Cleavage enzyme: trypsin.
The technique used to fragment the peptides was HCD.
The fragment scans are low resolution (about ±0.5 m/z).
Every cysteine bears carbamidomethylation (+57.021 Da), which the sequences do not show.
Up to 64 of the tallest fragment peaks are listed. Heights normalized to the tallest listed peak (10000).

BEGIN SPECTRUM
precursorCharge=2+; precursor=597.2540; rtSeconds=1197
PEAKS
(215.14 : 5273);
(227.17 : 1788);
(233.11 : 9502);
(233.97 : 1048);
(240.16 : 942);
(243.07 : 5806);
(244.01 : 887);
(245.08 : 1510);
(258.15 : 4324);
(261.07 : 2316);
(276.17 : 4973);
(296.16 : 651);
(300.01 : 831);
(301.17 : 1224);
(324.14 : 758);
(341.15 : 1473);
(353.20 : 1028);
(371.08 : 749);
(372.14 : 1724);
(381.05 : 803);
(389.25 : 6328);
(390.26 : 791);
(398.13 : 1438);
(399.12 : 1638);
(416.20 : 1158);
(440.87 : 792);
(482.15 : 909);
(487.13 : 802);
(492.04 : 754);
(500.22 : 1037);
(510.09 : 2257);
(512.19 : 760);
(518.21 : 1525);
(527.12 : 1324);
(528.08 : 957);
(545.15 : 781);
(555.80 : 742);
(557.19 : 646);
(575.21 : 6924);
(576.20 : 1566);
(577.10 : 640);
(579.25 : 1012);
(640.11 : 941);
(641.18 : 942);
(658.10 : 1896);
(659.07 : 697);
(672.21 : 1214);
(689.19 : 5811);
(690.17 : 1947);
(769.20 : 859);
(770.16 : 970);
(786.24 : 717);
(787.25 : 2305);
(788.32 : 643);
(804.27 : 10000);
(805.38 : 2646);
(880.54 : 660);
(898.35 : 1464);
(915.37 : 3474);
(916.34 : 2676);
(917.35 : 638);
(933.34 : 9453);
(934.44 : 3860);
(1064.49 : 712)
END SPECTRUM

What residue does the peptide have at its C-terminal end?
K = lysine.

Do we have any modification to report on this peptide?
Negative.

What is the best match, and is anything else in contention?
1. EMEDNGELEK (0.99)

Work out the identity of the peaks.
a2 233.11, b2-H2O 243.07, b2 261.07, y2 276.17, y3-H2O 371.08, y3-NH3 or b3-H2O 372.14, y3 389.25, y3 iso1 390.26, b4-H2O 487.13, y4-H2O 500.22, y4 518.21, y5-H2O 557.19, y5 575.21, y5 iso1 576.20, b6-H2O 658.10, y6-NH3 672.21, y6 689.19, y6 iso1 690.17, y7-H2O 786.24, y7-NH3 or b7-H2O 787.25, y7 804.27, y7 iso1 805.38, y8 933.34, y8 iso1 934.44, y9 1064.49

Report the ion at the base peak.
That's y7 at m/z 804.27, in other words the last 7 residues (DNGELEK), charge 1+.

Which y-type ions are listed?
y2, y3, y4, y5, y6, y7, y8 and y9.

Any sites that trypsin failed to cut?
None were missed.

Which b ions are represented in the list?
b2.